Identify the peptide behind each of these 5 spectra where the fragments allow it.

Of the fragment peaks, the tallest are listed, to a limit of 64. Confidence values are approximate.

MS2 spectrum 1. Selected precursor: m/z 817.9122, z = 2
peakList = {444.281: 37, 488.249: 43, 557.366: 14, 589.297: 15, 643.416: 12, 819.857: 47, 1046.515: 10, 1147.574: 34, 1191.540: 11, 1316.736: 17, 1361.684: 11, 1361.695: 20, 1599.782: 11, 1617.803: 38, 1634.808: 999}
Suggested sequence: C(cam)IK(hib)TDC(cam)DVLPTVK
Confidence: 40%
Fragment annotation: 444.281 (y4+); 557.366 (y5+); 1046.515 (y9+); 1147.574 (y10+); 1361.695 (y11+); 488.249 (b3+); 589.297 (b4+); 1191.540 (b9+); 1634.808 (p+)

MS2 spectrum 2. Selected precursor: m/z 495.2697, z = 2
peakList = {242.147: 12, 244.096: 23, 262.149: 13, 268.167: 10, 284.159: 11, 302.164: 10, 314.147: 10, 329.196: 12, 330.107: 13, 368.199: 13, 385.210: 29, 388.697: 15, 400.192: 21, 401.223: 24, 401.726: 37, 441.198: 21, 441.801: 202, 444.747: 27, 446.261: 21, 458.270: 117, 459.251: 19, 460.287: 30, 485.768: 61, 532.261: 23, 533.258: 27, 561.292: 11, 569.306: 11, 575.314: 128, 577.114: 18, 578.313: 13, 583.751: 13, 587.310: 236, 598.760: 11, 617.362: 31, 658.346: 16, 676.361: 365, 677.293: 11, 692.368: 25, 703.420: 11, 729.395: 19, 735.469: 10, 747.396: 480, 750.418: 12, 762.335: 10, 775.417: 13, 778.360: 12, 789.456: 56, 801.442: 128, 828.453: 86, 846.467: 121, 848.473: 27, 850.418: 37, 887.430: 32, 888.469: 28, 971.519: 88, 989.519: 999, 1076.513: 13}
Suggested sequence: TSK(hib)EPVSR
Confidence: 90%
Species: Mus musculus | Order taken from the database: P5-V6, S7-R8
Fragment annotation: 262.149 (y2+); 458.270 (y4+); 587.310 (y5+); 801.442 (y6+); 401.223 (y6++); 888.469 (y7+); 444.747 (y7++); 532.261 (b4+); 569.306 (y5-H2O+); 385.210 (b3-H2O+); 989.519 (p+)

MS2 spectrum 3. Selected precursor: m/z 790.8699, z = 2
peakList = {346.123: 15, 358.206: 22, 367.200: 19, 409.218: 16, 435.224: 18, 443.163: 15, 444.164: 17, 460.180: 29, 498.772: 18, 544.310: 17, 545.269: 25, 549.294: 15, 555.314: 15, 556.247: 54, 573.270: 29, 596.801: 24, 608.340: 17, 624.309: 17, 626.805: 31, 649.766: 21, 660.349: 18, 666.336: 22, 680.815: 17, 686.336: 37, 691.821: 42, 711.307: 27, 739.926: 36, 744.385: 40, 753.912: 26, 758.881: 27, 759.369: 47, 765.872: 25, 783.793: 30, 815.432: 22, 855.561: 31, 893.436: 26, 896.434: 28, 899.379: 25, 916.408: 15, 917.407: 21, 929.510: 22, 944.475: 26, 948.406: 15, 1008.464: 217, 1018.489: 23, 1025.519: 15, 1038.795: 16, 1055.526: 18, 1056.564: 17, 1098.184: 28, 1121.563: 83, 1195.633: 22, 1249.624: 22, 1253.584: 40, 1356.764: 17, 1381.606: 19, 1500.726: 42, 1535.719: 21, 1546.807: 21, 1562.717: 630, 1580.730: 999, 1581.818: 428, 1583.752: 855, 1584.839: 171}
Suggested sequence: QAEMLDDLM(ox)EK(hib)R
Confidence: 40%
Fragment annotation: 893.436 (y6+); 1008.464 (y7+); 1121.563 (y8+); 626.805 (y9++); 1381.606 (y10+); 460.180 (b4+); 573.270 (b5+); 916.408 (b8+); 443.163 (b4-NH3+); 556.247 (b5-NH3+); 899.379 (b8-NH3+); 1580.730 (p+)

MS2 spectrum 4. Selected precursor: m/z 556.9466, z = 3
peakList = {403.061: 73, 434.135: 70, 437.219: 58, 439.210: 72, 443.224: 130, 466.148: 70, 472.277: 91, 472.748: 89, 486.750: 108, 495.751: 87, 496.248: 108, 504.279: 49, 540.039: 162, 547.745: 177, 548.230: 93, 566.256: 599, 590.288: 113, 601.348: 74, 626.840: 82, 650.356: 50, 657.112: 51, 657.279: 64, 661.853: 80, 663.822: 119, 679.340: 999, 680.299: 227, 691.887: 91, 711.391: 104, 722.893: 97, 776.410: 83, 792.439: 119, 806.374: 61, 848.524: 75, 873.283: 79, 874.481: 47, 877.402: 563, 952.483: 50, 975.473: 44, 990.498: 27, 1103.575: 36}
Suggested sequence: KTC(cam)ASDK(hib)ILEFDR
Confidence: 35%
Fragment annotation: 437.219 (y3+); 566.256 (y4+); 679.340 (y5+); 792.439 (y6+); 877.402 (b7+); 439.210 (b7++); 990.498 (b8+); 495.751 (b8++); 1103.575 (b9+); 486.750 (b8-H2O++); 434.135 (int C(cam)ASD); 496.248 (b8++ 13C)

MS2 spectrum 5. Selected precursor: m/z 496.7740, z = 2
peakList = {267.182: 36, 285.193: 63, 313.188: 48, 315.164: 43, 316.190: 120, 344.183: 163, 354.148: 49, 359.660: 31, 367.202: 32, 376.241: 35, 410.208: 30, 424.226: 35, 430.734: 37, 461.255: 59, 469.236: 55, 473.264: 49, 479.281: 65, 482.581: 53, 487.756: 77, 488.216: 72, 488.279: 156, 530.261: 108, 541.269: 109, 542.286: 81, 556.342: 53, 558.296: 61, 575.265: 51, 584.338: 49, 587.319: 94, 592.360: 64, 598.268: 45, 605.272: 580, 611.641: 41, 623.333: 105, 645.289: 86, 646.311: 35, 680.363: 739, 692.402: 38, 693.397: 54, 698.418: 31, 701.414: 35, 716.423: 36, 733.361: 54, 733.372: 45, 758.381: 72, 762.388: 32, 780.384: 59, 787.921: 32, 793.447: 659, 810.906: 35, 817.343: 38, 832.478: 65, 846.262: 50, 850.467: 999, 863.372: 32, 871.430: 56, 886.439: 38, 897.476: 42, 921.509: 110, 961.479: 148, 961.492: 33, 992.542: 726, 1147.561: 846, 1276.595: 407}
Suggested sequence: AAGIGK(hib)DFK
Confidence: 75%
Other possibilities: AAGIGKDFK(hib) (prob. 15%)
Fragment annotation (top candidate): 623.333 (y4+); 680.363 (y5+); 793.447 (y6+); 850.467 (y7+); 921.509 (y8+); 461.255 (y8++); 313.188 (b4+); 584.338 (b6+); 285.193 (a4+); 556.342 (a6+); 992.542 (p+)

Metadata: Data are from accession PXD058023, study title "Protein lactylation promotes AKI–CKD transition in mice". Organism of origin: Mus musculus. The digestion used trypsin. Data were collected on timsTOF Pro. Note that fragments of known charge are reported as if singly charged.